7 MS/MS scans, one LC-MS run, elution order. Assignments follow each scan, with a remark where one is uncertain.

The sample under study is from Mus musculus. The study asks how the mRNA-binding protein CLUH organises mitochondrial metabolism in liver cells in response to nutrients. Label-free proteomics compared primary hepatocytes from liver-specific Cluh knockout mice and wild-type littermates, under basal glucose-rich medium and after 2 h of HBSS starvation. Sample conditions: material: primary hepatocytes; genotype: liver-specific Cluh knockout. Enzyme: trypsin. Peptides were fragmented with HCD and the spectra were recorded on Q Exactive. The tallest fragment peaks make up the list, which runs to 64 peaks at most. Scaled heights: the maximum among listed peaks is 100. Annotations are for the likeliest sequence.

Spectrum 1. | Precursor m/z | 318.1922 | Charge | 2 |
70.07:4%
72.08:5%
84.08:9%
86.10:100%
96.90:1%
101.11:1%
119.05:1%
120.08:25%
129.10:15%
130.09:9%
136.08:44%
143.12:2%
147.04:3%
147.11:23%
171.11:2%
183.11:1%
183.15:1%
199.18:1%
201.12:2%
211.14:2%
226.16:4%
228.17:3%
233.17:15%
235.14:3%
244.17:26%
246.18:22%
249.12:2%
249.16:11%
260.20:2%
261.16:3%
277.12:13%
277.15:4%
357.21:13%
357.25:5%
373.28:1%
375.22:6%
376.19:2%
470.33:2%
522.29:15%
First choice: none found

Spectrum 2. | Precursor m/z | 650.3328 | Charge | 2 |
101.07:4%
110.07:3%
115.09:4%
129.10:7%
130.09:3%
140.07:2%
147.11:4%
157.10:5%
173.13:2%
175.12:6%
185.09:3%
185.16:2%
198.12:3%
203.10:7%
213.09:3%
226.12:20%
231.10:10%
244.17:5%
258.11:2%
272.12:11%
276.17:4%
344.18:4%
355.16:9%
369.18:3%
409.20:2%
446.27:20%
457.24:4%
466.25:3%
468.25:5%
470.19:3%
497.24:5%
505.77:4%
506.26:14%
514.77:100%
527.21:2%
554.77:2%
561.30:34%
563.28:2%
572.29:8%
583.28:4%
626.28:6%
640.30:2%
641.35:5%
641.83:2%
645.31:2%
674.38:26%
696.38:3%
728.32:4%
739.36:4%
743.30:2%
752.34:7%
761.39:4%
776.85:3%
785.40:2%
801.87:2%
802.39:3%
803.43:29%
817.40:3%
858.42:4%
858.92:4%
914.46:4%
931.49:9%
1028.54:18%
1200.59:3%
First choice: unidentified

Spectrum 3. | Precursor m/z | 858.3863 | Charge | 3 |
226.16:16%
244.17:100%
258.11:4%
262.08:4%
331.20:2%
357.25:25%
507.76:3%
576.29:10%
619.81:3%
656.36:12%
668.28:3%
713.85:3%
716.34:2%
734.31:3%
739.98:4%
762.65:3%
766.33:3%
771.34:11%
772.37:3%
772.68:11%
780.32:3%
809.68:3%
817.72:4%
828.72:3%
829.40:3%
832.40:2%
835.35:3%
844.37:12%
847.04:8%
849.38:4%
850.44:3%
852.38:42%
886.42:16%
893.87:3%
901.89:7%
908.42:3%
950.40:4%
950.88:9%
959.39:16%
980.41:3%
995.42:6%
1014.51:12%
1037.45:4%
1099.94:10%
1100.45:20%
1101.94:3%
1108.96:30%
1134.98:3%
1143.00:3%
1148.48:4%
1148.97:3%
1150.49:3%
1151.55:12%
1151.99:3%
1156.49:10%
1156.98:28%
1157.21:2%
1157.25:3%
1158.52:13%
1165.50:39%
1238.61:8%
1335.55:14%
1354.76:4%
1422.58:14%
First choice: no confident match

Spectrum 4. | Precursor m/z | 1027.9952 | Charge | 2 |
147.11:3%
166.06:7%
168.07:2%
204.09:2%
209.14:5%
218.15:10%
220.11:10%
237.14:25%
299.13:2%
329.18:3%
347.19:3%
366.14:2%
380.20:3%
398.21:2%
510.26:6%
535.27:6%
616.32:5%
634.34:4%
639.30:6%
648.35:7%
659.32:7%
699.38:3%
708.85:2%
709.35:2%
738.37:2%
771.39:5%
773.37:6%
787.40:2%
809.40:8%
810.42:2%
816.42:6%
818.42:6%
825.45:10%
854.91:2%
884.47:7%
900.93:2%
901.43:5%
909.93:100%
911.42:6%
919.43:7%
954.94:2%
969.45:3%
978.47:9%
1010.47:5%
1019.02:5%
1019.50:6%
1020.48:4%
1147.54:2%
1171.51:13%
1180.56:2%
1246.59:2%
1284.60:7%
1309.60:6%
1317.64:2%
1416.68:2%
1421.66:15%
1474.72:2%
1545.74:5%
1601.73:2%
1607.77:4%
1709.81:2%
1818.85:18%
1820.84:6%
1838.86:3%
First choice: no reliable match

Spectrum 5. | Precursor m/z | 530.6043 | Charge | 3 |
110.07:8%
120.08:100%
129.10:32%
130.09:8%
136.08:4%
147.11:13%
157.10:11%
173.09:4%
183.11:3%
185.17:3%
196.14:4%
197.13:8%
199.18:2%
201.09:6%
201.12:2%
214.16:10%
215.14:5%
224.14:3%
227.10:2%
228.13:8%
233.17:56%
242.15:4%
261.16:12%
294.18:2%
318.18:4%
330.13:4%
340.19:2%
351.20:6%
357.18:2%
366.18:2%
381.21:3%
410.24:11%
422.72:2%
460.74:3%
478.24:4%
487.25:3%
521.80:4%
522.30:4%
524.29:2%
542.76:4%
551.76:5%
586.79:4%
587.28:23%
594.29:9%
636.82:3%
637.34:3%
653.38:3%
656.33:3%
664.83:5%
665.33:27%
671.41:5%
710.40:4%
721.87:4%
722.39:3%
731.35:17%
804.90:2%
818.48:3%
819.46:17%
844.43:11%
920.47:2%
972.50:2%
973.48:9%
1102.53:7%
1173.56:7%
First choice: unidentified

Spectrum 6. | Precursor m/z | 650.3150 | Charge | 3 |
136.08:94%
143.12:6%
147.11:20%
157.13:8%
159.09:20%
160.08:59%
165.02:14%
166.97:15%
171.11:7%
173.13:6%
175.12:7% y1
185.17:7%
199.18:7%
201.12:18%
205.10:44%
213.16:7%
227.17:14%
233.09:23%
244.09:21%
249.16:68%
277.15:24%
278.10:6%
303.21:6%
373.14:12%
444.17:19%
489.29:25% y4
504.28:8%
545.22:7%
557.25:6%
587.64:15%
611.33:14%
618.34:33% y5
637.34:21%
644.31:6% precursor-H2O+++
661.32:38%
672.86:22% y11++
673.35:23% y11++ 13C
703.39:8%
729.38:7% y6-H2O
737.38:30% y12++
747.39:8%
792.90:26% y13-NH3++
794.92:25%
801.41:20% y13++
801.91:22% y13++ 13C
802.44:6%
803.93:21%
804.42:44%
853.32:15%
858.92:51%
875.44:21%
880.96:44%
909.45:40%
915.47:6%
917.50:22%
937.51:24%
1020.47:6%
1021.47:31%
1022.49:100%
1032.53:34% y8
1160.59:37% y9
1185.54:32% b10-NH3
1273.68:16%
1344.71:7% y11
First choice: AEM[+15.9949]QELAQREEEASRR
Assignment confidence: moderate, 80%
Close rivals: nothing close

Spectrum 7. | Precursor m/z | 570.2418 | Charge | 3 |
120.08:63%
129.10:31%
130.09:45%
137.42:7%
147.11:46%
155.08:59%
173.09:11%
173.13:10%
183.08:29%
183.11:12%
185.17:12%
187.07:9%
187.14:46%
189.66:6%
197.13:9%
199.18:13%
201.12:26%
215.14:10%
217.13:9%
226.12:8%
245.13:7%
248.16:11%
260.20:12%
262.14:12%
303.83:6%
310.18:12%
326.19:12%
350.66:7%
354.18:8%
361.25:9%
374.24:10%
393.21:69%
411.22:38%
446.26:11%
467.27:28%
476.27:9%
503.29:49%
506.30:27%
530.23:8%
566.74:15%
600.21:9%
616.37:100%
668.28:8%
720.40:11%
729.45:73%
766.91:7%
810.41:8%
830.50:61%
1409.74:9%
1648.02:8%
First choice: unidentified